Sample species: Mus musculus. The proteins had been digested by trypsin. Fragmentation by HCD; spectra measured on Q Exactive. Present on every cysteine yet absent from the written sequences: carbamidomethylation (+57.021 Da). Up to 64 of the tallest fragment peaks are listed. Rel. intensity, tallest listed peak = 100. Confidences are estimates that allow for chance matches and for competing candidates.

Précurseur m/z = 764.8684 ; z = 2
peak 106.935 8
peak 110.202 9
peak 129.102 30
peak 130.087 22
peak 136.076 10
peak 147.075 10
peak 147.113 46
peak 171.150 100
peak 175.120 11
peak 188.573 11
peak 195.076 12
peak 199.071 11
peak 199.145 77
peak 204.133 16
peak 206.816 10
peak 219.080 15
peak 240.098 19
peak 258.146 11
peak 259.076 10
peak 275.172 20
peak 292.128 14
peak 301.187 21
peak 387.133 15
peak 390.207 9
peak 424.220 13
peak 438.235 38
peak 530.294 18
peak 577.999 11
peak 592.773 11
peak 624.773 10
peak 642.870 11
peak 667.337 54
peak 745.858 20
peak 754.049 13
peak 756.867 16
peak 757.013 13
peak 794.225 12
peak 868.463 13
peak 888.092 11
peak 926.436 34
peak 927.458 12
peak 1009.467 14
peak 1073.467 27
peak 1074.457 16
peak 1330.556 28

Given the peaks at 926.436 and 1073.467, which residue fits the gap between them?
The gap comes to 147.031. The residue that fits is methionine (M) with oxidation, residue mass 147.035.

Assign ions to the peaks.
y1 +K	147.113
y2 +Q	275.172
y3 +Y	438.235
y5 +TQ	667.337
y7 +CV	926.436
y8 +M[+15.9949]	1073.467
y10 +EQ	1330.556
b2 +VV	199.145
y1-H2O	129.102
y1-NH3	130.087
y2-NH3	258.146
b9-NH3	1074.457
a2	171.150
internal-QY	292.128
immonium Y	136.076

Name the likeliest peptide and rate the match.
  VVEQM[+15.9949]CVTQYQK (prob. 0.99)

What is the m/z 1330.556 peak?
It is y10 at m/z 1330.556: the last 10 residues (EQMCVTQYQK), charge 1+.

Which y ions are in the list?
y1, y2, y3, y5, y7, y8 and y10.

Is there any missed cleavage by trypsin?
Missed sites: 0.

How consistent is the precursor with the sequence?
Theoretical m/z = 764.8604, thus error = +10.5 ppm.